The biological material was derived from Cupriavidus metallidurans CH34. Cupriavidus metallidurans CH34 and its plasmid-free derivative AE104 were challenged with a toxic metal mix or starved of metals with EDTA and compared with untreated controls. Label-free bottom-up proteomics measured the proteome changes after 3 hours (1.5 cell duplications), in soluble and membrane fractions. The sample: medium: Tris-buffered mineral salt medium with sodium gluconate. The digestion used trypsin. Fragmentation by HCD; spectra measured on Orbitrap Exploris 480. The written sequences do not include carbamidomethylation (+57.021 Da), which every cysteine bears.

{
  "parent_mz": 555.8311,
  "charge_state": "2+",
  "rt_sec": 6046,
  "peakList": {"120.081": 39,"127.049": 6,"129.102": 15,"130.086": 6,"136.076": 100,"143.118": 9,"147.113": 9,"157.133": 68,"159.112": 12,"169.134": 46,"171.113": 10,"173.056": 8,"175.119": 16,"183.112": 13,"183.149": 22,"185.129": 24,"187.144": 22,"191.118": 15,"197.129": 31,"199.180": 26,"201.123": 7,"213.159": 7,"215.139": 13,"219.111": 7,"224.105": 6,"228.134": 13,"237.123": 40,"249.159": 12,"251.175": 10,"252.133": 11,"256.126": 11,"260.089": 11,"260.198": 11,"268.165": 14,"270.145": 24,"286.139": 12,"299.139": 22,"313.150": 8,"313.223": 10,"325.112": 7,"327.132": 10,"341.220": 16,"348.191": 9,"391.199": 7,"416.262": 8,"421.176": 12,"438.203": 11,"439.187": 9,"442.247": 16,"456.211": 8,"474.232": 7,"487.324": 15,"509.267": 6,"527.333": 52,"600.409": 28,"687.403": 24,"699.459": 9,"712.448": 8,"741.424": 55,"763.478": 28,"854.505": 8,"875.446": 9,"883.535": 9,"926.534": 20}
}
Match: ALYYIGGIIK (confidence 0.99)
Bond coverage: 6 of 9; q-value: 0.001; Source protein: Glutamine synthetase (glnA, Q1LLN5); Observed mass: 1109.648 Da; Order not shown by the fragments: A1-L2, G6-I8
Assignments: 129.102 = y1-H2O, 130.086 = y1-NH3, 136.076 = imm(Y), 147.113 = y1, 157.133 = a2, 185.129 = b2, 228.134 = int. IGG, 260.198 = y2, 341.220 = int. IGGI, 348.191 = b3, 391.199 = int. YIGG, 487.324 = y5, 600.409 = y6, 763.478 = y7, 926.534 = y8